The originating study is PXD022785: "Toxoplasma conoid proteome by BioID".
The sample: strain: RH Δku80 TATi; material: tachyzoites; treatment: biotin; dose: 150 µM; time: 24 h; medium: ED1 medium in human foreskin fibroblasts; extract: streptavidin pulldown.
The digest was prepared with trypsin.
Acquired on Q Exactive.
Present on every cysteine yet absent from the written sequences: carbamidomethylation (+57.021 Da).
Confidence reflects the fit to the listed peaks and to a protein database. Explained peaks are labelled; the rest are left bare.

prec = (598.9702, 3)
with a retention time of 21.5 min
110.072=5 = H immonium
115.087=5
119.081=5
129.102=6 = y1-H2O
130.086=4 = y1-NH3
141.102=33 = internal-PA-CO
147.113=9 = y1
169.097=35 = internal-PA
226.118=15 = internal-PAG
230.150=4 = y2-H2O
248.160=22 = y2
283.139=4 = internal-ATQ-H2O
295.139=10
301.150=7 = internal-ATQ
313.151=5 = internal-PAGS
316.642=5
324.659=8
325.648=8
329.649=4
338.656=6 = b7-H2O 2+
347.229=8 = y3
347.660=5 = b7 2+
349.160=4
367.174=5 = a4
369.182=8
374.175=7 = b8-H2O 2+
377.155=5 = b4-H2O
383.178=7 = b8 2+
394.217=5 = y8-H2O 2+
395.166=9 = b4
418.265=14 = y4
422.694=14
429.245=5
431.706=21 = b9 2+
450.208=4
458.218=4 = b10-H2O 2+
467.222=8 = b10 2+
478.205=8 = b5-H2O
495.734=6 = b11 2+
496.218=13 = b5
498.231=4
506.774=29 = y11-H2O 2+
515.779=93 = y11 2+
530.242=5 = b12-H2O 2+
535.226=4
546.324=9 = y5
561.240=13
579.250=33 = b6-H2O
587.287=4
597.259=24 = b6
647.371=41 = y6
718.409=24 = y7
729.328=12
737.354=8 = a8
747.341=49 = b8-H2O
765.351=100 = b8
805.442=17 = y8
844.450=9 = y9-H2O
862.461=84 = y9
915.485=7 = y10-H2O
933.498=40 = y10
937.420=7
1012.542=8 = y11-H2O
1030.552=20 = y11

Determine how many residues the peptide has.
Length: 19 residues.

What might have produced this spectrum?
EAGHTTPAPAGSATQAVTK - confident, 99%

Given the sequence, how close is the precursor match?
Theory gives m/z 598.9709; the error is then -1.1 ppm.

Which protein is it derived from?
Putative transmembrane protein (BN1205_095330, B6K8J1), residues 3738 to 3756.

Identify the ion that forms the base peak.
It is b8 at m/z 765.351: the first 8 residues (EAGHTTPA), charge 1+.

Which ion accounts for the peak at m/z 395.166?
m/z 395.166, ion b4, the first 4 residues (EAGH), charge 1+.